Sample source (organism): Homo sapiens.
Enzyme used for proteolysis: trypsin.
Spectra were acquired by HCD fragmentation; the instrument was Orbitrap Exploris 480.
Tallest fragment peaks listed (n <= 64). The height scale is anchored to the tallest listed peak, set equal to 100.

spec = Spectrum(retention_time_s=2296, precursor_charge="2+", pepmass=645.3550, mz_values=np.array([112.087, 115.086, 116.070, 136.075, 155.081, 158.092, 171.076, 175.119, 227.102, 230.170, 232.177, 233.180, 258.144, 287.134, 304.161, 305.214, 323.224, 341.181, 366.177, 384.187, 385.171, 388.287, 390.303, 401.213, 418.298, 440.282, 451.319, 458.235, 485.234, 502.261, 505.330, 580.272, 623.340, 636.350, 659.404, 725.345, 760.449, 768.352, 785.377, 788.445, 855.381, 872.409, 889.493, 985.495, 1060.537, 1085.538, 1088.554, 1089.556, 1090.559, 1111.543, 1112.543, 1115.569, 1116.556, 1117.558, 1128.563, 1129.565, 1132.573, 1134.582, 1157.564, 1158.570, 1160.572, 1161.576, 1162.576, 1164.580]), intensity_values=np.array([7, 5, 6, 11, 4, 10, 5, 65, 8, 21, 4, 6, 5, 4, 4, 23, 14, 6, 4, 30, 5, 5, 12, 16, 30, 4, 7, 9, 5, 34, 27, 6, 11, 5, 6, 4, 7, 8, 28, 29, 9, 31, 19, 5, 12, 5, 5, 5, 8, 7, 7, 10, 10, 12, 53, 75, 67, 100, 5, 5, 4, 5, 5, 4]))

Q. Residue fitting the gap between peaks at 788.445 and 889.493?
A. Peak-to-peak difference 101.048; matches threonine (T), residue mass 101.048.

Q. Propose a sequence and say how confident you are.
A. [+304.2071]-LSPGETPER (99%)

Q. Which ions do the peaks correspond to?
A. immonium R-NH3 at 112.087 | y1-NH3 at 158.092 | y1 at 175.119 | y2-NH3 at 287.134 | y2 at 304.161 | tag ion at 305.214 | y3-NH3 at 384.187 | PGET internal at 385.171 | a1 at 390.303 | y3 at 401.213 | b1 at 418.298 | y4-NH3 at 485.234 | y4 at 502.261 | b2 at 505.330 | prec-H2O++ at 636.350 | b4 at 659.404 | a5 at 760.449 | y7-NH3 at 768.352 | y7 at 785.377 | b5 at 788.445 | y8-NH3 at 855.381 | y8 at 872.409 | b6 at 889.493

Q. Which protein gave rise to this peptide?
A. Phostensin (PPP1R18, Q6NYC8), residues 194 to 202.

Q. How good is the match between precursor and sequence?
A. The m/z calculates to 645.3547, so the error is +0.5 ppm.

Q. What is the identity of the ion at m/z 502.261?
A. m/z 502.261 corresponds to y4, i.e. the last 4 residues (TPER), charge 1+.